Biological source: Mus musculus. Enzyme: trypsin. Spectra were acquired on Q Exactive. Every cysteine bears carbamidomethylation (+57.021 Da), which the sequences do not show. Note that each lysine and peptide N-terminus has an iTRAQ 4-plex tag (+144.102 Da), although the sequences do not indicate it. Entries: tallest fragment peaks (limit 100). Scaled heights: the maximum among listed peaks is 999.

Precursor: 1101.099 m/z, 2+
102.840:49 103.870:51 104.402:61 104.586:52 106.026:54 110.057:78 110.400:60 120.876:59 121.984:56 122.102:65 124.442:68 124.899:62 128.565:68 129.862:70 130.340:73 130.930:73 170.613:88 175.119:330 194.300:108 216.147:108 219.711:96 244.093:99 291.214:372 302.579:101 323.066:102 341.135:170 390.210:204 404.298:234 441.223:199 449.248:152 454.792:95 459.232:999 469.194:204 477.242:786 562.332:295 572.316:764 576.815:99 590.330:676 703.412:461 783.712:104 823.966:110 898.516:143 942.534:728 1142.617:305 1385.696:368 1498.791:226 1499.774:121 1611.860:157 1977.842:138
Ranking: {"ASSSILINEAEPTTNIQIR": 0.99}
PTMs: only the fixed ones; Formula: C91[13C]3H161N26[15N]O33; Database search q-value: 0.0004; Source protein: NSFL1 cofactor p47 (Nsfl1c, Q9CZ44); Organism: Mus musculus; Measured neutral mass: 2200.183 Da; Order not fixed by the main ion series: N8-E9, A10-E11, P12-I18
Peak assignments: y1 = 175.119, y8 = 942.534, y10 = 1142.617, y12 = 1385.696, y13 = 1498.791, y14 = 1611.860, b1 = 216.147, b3 = 390.210, b4 = 477.242, b5 = 590.330, b6 = 703.412, b4-H2O = 459.232, b5-H2O = 572.316, a4 = 449.248, a5 = 562.332, internal NE = 244.093